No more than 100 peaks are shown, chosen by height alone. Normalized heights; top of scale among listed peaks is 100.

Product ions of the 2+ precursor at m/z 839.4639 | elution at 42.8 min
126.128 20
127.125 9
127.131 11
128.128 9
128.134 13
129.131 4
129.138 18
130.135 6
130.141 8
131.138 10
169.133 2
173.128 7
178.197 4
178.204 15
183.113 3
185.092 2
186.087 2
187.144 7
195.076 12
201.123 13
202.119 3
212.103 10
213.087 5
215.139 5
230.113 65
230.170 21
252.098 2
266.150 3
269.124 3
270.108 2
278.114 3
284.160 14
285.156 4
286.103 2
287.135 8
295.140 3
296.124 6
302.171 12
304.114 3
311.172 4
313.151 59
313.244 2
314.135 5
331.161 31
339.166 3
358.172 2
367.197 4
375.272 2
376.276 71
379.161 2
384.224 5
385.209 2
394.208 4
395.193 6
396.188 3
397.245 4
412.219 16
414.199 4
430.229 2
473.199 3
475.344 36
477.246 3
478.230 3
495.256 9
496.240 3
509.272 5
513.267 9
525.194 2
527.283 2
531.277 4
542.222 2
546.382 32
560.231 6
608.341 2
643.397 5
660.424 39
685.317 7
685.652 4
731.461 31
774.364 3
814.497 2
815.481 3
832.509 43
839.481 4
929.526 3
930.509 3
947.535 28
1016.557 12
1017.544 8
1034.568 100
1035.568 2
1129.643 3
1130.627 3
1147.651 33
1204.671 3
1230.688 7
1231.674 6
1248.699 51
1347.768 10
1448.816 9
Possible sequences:
- TQTVTISDTANAVK(+229.16) (0.99)
Calculated mass: 1676.9148 Da
Precursor mass error: -0.9 ppm
Matched intensity: 86%
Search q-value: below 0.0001
Protein: Protein 4.1 (Epb41, P48193)
Taxon: Mus musculus
Stretches of unproven order: T1-Q2
Labelled peaks:
376.276,y1
475.344,y2
546.382,y3
660.424,y4
731.461,y5
832.509,y6
947.535,y7
1034.568,y8
1147.651,y9
1248.699,y10
1347.768,y11
1448.816,y12
230.113,b2
331.161,b3
430.229,b4
531.277,b5
643.397,y4-NH3
814.497,y6-H2O
815.481,y6-NH3
929.526,y7-H2O
930.509,y7-NH3
1016.557,y8-H2O
1017.544,y8-NH3
509.272,y8-NH3 2+
1129.643,y9-H2O
1130.627,y9-NH3
1230.688,y10-H2O
1231.674,y10-NH3
212.103,b2-H2O
213.087,b2-NH3
313.151,b3-H2O
314.135,b3-NH3
412.219,b4-H2O
513.267,b5-H2O
202.119,a2
173.128,int(TV-CO)
183.113,int(TV-H2O)
186.087,int(AN)
187.144,int(TI-CO)
201.123,int(TV)
215.139,int(TI)
269.124,int(TAN-H2O)
284.160,int(TVT-H2O)
285.156,int(NAV)
286.103,int(SDT-H2O)
287.135,int(TAN)
302.171,int(TVT)
304.114,int(SDT)
358.172,int(TANA)
230.170,tag ion
126.128,reporter
127.125,reporter
127.131,reporter
128.128,reporter
128.134,reporter
129.131,reporter
129.138,reporter
130.135,reporter
130.141,reporter
131.138,reporter
1035.568,y8 isotope

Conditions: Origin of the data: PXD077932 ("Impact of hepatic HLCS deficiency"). Sample source (organism): Mus musculus. Sample details: run type: fraction series; material: liver; genotype: Hlcs floxed; time: 24 h fasted; tmt mix: eGFP-injected control and iCre-injected Hlcs liver knockout; fraction: 23. Enzyme: trypsin. The mass spectrometer used was Orbitrap Fusion Lumos, with HCD as the fragmentation method.